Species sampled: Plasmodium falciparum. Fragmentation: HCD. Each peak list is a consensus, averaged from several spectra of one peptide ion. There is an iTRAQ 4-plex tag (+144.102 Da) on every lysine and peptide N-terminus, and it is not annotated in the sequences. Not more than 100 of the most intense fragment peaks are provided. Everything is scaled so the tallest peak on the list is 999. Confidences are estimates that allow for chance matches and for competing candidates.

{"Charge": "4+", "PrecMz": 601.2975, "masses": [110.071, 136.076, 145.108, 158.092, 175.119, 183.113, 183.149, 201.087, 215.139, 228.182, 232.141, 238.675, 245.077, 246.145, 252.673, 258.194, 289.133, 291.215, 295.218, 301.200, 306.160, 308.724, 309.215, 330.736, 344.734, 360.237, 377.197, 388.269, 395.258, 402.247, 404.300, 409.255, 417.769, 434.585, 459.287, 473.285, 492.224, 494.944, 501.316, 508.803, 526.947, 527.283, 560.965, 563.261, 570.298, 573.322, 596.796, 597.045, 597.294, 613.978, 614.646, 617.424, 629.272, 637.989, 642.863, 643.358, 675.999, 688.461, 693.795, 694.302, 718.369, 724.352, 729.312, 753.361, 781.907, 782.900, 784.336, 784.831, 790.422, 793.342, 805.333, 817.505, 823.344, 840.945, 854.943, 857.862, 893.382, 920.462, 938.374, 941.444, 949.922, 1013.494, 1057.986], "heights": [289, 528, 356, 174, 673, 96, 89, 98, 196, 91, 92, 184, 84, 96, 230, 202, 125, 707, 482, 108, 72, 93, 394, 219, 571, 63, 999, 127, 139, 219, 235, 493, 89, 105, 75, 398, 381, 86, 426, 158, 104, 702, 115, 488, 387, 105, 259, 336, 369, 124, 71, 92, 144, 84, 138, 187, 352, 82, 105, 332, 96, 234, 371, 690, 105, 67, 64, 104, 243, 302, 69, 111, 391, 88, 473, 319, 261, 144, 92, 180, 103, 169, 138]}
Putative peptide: SKLAEQAERYDEMADAMR
Reliability: almost certain, 99%
Mods: only the fixed ones
Elemental formula: C94[13C]6H164N28[15N]2O34S2
Calculated monoisotopic mass: 2401.1610 Da
Backbone bonds with an ion: 17 of 17
Protein's organism: Plasmodium falciparum
Peaks accounted for: 136.08 = immonium Y, 145.11 = intact tag, 158.09 = y1-NH3, 175.12 = y1, 201.09 = internal AE, 232.14 = b1, 245.08 = internal DE, 252.67 = b2++, 289.13 = y2-NH3, 306.16 = y2, 309.22 = b3++, 344.73 = b4++, 377.20 = y3, 409.26 = b5++, 434.59 = b9+++, 473.29 = b6++, 492.22 = y4, 508.80 = b7++, 527.28 = b11+++, 563.26 = y5, 570.30 = b12+++, 573.32 = b8++, 596.80 = p-H2O++++, 597.05 = p-NH3++++, 597.29 = p-NH3++++ 13C, 613.98 = b13+++, 617.42 = b3, 629.27 = y10++, 642.86 = b9-NH3++, 643.36 = b9-NH3++ 13C, 676.00 = b15+++, 688.46 = b4, 693.80 = y11++, 694.30 = y6, 724.35 = y17+++, 729.31 = y12++, 781.91 = b11-NH3++, 784.34 = y13-H2O++, 784.83 = y13-NH3++, 790.42 = b11++, 793.34 = y13++, 805.33 = y7-H2O, 817.51 = b5, 823.34 = y7, 854.94 = b12++, 857.86 = y14++, 893.38 = y15++, 920.46 = b13++, 938.37 = y8, 949.92 = y16++, 1013.49 = b15++